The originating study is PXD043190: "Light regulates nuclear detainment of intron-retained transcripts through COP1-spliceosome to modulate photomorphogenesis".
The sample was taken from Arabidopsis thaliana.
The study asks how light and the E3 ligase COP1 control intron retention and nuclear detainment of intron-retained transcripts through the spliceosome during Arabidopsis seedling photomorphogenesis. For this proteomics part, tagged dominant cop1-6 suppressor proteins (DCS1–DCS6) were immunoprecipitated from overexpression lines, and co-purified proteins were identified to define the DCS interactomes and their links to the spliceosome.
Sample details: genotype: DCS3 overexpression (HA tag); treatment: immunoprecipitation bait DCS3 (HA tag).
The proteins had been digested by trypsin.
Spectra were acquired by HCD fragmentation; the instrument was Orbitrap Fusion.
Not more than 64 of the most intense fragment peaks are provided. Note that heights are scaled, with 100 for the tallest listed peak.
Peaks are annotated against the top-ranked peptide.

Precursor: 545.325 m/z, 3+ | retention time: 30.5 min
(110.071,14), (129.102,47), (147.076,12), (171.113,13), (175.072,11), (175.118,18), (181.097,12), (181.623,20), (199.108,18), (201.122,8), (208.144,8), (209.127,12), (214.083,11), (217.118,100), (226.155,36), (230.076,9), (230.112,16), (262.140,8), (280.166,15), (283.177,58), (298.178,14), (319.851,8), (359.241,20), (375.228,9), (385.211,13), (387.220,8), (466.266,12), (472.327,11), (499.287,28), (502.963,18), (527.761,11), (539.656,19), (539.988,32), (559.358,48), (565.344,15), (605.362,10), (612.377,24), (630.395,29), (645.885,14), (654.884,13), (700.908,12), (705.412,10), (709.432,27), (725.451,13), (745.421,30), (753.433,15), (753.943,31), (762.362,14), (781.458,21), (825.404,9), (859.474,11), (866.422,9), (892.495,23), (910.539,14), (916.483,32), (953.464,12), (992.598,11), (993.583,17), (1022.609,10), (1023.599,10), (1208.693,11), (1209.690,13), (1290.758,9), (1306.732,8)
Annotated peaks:
y_2	217.12
y_5	499.29
y_8	781.46
y_10	1022.61
y_12	1208.69
y_15(2+)	753.43
b_2	226.16
b_6	612.38
b_7	725.45
b_9	910.54
b_14(2+)	709.43
y_2-H2O	199.11
y_4-NH3	385.21
y_9-NH3	892.50
y_13-NH3	1290.76
y_13-NH3(2+)	645.89
b_2-H2O	208.14
b_2-NH3	209.13
b_6-NH3(2+)	298.18
b_14-NH3(2+)	700.91
parent-NH3(3+)	539.66
int(GPK)	283.18
parent-NH3(3+)+i	539.99
y_12+i	1209.69
Leading candidate: KPTVSVIQGPKPGKPT [99%]
Mods: none
Calculated monoisotopic mass: 1632.9563 Da
Explained intensity: 46%
Neutral mass: 1632.953 Da
Order taken from the database: T3-V4, S5-V6, P10-K11, P12-K14, P15-T16